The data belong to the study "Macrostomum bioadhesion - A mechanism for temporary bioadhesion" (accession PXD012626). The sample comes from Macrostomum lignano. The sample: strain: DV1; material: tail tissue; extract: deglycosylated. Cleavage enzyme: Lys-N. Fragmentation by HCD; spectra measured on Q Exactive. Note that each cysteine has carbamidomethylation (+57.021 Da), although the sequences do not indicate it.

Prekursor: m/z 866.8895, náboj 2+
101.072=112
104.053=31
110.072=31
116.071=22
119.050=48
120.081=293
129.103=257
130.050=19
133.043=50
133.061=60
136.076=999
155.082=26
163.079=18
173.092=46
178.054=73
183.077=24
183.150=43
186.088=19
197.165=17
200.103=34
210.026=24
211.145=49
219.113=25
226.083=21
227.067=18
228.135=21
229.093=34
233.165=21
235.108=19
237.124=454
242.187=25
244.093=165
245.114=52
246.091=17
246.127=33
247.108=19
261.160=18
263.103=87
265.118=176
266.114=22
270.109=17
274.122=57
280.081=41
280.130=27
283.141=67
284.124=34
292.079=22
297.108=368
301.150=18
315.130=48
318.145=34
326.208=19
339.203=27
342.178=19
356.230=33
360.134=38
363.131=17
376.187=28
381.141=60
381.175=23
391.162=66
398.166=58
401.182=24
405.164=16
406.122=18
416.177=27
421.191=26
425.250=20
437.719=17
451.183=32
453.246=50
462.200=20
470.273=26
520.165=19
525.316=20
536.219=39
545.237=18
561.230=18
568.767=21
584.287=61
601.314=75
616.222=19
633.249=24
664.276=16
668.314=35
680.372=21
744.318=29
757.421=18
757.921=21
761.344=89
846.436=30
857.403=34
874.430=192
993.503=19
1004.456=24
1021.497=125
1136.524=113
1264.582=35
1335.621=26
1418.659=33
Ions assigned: Q immonium (101.072); M immonium (104.053); F immonium (120.081); C(cam) immonium (133.043); Y immonium (136.076); internal AT-H2O (155.082); internal AT (173.092); internal QA (200.103); internal LN (228.135); internal NN (229.093); internal LF-CO (233.165); internal FD-CO (235.108); internal TY-CO (237.124); b2+ (242.187); internal DQ (244.093); internal NM (246.091); internal CL-CO (246.127); internal TY-H2O (247.108); internal LF (261.160); internal FD (263.103); internal TY (265.118); internal CL (274.122); internal QAT-H2O (283.141); internal MC (292.079); y2+ (297.108); internal QAT (301.150); internal DQA (315.130); b3-NH3+ (339.203); internal LNN (342.178); b3+ (356.230); internal NNM (360.134); internal LFD (376.187); internal FDQ (391.162); internal MCL (405.164); internal NMC (406.122); internal DQAT (416.177); internal CLF (421.191); b7++ (437.719); y4-H2O+ (451.183); b4-NH3+ (453.246); internal FDQA (462.200); b4+ (470.273); internal NNMC (520.165); internal CLFD (536.219); b9++ (568.767); b5-NH3+ (584.287); b5+ (601.314); b11++ (668.314); b6-NH3+ (744.318); b6+ (761.344); a7+ (846.436); b7-NH3+ (857.403); b7+ (874.430); a8+ (993.503); b8+ (1021.497); b9+ (1136.524); b10+ (1264.582); b11+ (1335.621); b12-H2O+ (1418.659)
What it could be:
1) KLNNMCLFDQATYD, confident, 99%
Theoretical neutral mass: 1731.7596 Da
Precursor mass error: +2.8 ppm
Observed mass: 1731.764 Da